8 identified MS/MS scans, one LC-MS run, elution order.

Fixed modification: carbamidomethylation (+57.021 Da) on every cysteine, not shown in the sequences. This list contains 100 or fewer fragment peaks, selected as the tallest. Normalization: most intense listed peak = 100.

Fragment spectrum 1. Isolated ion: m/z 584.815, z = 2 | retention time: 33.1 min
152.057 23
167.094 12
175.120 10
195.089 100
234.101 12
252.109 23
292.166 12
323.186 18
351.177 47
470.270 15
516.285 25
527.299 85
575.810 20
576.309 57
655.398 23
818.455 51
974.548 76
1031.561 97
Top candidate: HGGVYKGPTPR [99%]
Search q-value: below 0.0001
Fragment annotation:
b2+: 195.09
y10+: 1031.56
y5+: 527.30
y9+: 974.55
precursor-NH3++: 576.31
y7+: 818.46
b4+: 351.18
y10++: 516.29
b3+: 252.11
y6+: 655.40
precursor-H2O++: 575.81
a4+: 323.19
y4+: 470.27
a2+: 167.09
internal YK: 292.17
b3-H2O+: 234.10
y1+: 175.12

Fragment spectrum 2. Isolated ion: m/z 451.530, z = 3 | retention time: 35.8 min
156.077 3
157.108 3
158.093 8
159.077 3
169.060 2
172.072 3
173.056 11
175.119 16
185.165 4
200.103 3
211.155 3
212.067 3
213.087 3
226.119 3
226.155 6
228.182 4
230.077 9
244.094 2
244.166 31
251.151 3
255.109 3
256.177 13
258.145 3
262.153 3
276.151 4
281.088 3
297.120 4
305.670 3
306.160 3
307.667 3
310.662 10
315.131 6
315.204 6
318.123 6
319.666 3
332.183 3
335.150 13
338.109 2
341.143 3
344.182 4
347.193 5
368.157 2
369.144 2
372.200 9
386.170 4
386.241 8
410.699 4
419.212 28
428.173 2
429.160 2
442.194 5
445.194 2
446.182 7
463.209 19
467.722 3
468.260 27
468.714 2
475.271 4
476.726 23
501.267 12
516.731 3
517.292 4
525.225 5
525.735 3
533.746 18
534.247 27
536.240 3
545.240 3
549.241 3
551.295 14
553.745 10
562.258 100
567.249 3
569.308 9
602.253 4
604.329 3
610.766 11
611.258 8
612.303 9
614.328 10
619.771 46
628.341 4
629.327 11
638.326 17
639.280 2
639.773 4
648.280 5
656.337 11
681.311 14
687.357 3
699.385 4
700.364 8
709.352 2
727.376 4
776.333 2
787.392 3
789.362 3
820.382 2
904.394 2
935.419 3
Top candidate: GGDGNDRFAQCR [99%]
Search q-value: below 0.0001
Fragment annotation:
y9++: 562.26
y10++: 619.77
y6++: 419.21
y4+: 534.25
y7++: 476.73
y3+: 463.21
y8++: 533.75
y1+: 175.12
y5+: 681.31
y2+: 335.15
internal GD: 173.06
y10-H2O++: 610.77
y9-NH3++: 553.75
b3+: 230.08
y10-NH3++: 611.26
y1-NH3+: 158.09
y3-NH3+: 446.18
y2-NH3+: 318.12
y11++: 648.28
y11-NH3++: 639.77
y6-NH3++: 410.70
y1-H2O+: 157.11
internal GN: 172.07
y7-NH3+: 935.42
internal AQ: 200.10
b3-H2O+: 212.07
y7-H2O++: 467.72
y6-NH3+: 820.38
y11-H2O++: 639.28

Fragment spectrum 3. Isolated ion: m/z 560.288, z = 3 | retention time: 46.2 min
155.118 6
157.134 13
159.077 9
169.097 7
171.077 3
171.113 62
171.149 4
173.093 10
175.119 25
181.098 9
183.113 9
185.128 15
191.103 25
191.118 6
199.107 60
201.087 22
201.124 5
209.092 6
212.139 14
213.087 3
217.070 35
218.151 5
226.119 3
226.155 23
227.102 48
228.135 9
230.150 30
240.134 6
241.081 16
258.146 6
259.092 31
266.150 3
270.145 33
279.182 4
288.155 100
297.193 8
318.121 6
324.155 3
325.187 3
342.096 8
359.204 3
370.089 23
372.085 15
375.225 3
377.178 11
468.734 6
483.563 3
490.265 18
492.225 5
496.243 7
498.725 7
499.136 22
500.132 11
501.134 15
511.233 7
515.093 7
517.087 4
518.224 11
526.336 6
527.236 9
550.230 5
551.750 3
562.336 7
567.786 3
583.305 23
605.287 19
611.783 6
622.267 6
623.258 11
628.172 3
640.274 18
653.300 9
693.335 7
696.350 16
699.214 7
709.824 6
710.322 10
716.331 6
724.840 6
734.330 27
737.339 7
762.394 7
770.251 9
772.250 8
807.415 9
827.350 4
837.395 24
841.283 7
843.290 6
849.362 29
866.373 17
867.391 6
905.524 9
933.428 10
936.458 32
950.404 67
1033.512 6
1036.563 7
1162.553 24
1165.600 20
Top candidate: TKPKAPPAGGMEPEPTA [90%]
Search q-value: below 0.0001
Fragment annotation:
y3+: 288.16
y3-H2O+: 270.15
b2+: 230.15
y2+: 191.10
b12++: 583.31
b12+: 1165.60
b14++: 696.35
b2-H2O+: 212.14
y2-H2O+: 173.09
b10+: 905.52
internal PKA: 297.19
y5-H2O+: 496.24
b11+: 1036.56
internal PPAGGM: 511.23
internal PKAPPA: 562.34
b5+: 526.34
internal APP: 266.15
internal PEP: 324.16
internal PAG: 226.12
Probably mixed in: AVTDEDLSDR [z=2] - b2+ 171.11, y1+ 175.12, y3+ 377.18, y4+ 490.27, y5+ 605.29, y6+ 734.33, y7+ 849.36, y8+ 950.40

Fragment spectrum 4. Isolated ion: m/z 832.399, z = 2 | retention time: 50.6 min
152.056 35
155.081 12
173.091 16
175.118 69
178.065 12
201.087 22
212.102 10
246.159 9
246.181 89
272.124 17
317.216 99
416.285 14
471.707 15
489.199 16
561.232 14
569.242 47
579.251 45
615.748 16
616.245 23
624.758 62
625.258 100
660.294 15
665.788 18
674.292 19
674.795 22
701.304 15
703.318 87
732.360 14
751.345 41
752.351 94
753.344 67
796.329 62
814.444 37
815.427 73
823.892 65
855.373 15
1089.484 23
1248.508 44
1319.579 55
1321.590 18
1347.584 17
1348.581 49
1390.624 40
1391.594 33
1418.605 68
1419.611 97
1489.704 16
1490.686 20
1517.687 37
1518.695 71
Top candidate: EAACGDRLSCQVAVK [90%]
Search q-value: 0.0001
Fragment annotation:
y3+: 317.22
b13+ isotope: 1419.61
y2+: 246.18
b13+: 1418.61
precursor-NH3++: 823.89
b11++: 624.76
a12+: 1319.58
b11+: 1248.51
a13+: 1390.62
b14+: 1517.69
b11-NH3++: 616.25
b2+: 201.09
b12++ isotope: 674.80
b12++: 674.29
b12-NH3++: 665.79
b12+: 1347.58
b3+: 272.12
a2+: 173.09
b11-H2O++: 615.75
b8-H2O+: 855.37
b9-H2O++: 471.71
b13-NH3++: 701.30
y4+: 416.29
y13++: 732.36

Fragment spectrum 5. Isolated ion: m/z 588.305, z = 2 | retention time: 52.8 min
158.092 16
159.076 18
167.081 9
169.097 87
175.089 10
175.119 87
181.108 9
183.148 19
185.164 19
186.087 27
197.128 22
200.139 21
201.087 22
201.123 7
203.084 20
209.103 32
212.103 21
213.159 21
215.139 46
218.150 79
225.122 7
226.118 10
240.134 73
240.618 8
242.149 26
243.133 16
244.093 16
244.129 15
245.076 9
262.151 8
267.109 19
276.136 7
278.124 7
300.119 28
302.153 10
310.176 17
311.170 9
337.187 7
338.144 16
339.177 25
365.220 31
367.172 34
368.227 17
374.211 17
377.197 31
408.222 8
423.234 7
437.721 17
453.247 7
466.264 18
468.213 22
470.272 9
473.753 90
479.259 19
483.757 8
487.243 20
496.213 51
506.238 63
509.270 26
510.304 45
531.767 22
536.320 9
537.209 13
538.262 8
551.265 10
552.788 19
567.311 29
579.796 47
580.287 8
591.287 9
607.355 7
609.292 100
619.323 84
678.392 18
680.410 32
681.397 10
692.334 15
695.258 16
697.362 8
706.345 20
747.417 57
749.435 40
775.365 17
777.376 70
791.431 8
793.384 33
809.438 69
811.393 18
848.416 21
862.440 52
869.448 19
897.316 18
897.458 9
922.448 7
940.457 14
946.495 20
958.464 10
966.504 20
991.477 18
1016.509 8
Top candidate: ASAHELTTFAK [99%]
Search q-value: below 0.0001
Fragment annotation:
b6+: 609.29
y8++: 473.75
y2+: 218.15
y7+: 809.44
b5+: 496.21
precursor-NH3++: 579.80
b4+: 367.17
b8-H2O+: 793.38
y3+: 365.22
y5+: 567.31
y9++: 509.27
a4+: 339.18
b3-H2O+: 212.10
y2-H2O+: 200.14
y8+: 946.50
y10++: 552.79
y4+: 466.26
b2+: 159.08
b8+: 811.39
internal AHE: 338.14
b7-H2O+: 692.33
b9-H2O+: 940.46
b9+: 958.46
b6-H2O+: 591.29
y7-H2O+: 791.43
y2-NH3+: 201.12

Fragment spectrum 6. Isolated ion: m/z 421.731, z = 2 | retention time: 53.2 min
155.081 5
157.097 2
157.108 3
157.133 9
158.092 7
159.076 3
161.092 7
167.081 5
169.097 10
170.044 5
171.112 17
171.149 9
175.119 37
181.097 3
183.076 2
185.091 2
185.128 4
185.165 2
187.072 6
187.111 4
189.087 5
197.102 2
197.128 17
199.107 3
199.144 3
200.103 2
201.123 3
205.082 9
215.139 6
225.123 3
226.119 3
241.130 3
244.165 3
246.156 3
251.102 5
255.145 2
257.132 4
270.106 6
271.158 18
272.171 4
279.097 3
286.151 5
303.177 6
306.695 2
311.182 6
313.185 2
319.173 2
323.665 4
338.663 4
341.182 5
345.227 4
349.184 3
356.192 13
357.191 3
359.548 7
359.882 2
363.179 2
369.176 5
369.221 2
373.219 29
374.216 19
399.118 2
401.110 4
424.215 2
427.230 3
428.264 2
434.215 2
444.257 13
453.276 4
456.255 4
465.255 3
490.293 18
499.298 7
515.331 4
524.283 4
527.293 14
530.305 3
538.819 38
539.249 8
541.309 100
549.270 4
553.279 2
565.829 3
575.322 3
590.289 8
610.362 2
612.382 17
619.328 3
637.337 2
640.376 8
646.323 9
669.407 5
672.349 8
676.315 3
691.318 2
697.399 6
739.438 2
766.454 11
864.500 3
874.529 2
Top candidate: GLMPAPTR [99%]
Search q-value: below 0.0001
Fragment annotation:
y5+: 541.31
y1+: 175.12
y3+: 373.22
y5++: 271.16
b2+: 171.11
y4+: 444.26
y3-NH3+: 356.19
y6+: 672.35
y1-NH3+: 158.09
y5-NH3+: 524.28
y1-H2O+: 157.11
y4-NH3+: 427.23

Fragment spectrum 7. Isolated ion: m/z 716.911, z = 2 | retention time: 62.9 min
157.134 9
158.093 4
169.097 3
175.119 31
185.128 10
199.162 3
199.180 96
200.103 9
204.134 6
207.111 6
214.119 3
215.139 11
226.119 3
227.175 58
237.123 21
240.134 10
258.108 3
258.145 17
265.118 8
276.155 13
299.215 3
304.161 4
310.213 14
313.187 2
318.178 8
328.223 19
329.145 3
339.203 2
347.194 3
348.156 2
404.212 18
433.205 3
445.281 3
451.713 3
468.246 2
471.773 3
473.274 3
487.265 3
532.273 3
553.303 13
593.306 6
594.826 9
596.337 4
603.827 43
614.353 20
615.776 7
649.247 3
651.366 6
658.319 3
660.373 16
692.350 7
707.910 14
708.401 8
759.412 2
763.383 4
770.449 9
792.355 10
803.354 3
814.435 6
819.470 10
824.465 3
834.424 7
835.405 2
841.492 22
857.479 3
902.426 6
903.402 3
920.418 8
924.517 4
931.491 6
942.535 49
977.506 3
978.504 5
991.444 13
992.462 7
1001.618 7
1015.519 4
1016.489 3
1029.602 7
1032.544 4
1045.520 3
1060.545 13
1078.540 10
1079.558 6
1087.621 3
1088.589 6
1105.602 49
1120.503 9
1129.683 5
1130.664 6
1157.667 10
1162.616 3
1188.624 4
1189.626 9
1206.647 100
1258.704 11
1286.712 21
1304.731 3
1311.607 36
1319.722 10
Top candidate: LLTYTARPIGAEK [99%]
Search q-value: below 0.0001
Fragment annotation:
y11+: 1206.65
a2+: 199.18
b2+: 227.18
y9+: 942.54
y10+: 1105.60
y11++: 603.83
y8+: 841.49
b12+: 1286.71
internal TY-CO: 237.12
y6+: 614.35
b3+: 328.22
y4+: 404.21
y2-H2O+: 258.15
y12++: 660.37
b3-H2O+: 310.21
precursor-H2O++: 707.91
y2+: 276.16
y10++: 553.30
internal LT: 215.14
y12+: 1319.72
b7+: 819.47
b11+: 1157.67
y7+: 770.45
y11-H2O++: 594.83
y11-NH3+: 1189.63
internal TY: 265.12
precursor-NH3++: 708.40
a9+: 1001.62
b9+: 1029.60
y12-H2O++: 651.37
y10-NH3+: 1088.59
y9-H2O+: 924.52
y6-H2O+: 596.34
y11-H2O+: 1188.62
internal GAE: 258.11
y8-NH3+: 824.47
y3+: 347.19
b4-H2O+: 473.27
y9++: 471.77
internal PIGA: 339.20
internal PIGAE: 468.25

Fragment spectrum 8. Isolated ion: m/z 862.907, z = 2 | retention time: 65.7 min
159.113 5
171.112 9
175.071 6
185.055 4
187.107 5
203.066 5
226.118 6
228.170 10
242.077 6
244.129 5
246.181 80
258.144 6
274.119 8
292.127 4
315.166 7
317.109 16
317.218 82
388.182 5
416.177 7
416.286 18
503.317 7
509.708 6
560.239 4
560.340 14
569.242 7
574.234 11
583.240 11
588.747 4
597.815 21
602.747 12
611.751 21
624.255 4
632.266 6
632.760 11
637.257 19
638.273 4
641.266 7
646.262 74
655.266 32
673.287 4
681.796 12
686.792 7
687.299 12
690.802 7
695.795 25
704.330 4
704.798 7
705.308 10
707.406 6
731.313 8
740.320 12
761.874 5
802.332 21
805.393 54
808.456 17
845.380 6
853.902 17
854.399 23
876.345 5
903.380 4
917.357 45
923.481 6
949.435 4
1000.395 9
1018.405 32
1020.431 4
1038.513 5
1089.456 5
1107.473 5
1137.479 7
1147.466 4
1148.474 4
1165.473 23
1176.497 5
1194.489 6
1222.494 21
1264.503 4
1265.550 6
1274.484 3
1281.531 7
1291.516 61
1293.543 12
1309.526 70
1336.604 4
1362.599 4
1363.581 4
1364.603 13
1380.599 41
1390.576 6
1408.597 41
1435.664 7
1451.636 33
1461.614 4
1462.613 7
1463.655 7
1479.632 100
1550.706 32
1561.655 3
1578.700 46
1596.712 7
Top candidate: DSGGVDRDDTFGSVAVK [99%]
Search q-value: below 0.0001
Fragment annotation:
b15+: 1479.63
y3+: 317.22
y2+: 246.18
b13-H2O++: 646.26
b13+: 1309.53
b13-H2O+: 1291.52
y16++: 805.39
b16+: 1578.70
b9+: 917.36
a14+: 1380.60
b14+: 1408.60
a15+: 1451.64
b13++: 655.27
b10+: 1018.41
a16+: 1550.71
b14-H2O++: 695.80
precursor-NH3++: 854.40
b11+: 1165.47
b12+: 1222.49
b12++: 611.75
b8+: 802.33
y4+: 416.29
y8+: 808.46
precursor-H2O++: 853.90
b4+: 317.11
y6+: 560.34
b7+: 687.30
b12-H2O++: 602.75
b15++: 740.32
b11-H2O++: 574.23
b11++: 583.24
y2-H2O+: 228.17
internal VA: 171.11
b10-H2O+: 1000.40
b15-H2O++: 731.31
internal FGS-H2O: 274.12
b14++: 704.80
a13+: 1281.53
y5+: 503.32
b15-NH3+: 1462.61
b5+: 416.18
a11+: 1137.48
internal GSVA: 315.17
internal GSV-H2O: 226.12
y9+: 923.48
y7+: 707.41
b14-H2O+: 1390.58
internal SVA: 258.14
b3-H2O+: 242.08
a2+: 175.07
b10++: 509.71
internal GSV: 244.13
b2+: 203.07
y15++: 761.87
y10+: 1038.51
internal SV: 187.11
a5+: 388.18
internal SV-CO: 159.11
b15-H2O+: 1461.61
internal FGS: 292.13
b11-H2O+ isotope: 1148.47
b2-H2O+: 185.06
b11-H2O+: 1147.47

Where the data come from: Species in the dataset: Alteromonas macleodii and Ruegeria pomeroyi DSS-3. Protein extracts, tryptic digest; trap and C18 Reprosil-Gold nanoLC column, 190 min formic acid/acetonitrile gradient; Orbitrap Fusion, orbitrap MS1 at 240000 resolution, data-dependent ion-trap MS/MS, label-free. Experimental condition: strain: DSS-3; material: cells; medium: acetate. Digestion of the proteins employed trypsin. Acquisition instrument: Orbitrap Fusion.